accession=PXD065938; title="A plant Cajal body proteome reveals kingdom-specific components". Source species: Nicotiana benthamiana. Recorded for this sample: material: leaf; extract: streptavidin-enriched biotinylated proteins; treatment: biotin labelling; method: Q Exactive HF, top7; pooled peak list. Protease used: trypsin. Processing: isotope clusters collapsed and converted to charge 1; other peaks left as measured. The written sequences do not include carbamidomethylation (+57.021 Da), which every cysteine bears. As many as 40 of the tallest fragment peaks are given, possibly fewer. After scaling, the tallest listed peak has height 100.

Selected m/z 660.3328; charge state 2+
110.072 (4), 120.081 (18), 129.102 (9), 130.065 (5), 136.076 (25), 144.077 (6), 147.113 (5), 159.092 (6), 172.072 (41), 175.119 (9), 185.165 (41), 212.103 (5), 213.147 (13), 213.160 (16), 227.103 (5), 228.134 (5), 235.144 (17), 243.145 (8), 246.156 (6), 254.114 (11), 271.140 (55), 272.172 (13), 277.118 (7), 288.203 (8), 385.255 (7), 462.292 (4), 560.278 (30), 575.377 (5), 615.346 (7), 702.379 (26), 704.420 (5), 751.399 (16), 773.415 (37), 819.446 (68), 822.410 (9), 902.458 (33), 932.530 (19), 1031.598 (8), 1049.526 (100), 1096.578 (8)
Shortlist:
  NGVFEASTELPR (0.99)
Theoretical neutral mass: 1318.6517 Da; Bonds covered: 9 of 11; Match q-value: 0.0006
Labelled peaks: 120.08 [immonium F], 144.08 [a2], 172.07 [b2], 175.12 [y1], 243.15 [a3], 254.11 [b3-NH3], 271.14 [b3], 272.17 [y2], 277.12 [internal FE], 385.26 [y3], 615.35 [y5], 702.38 [y6], 773.42 [y7], 902.46 [y8], 1049.53 [y9]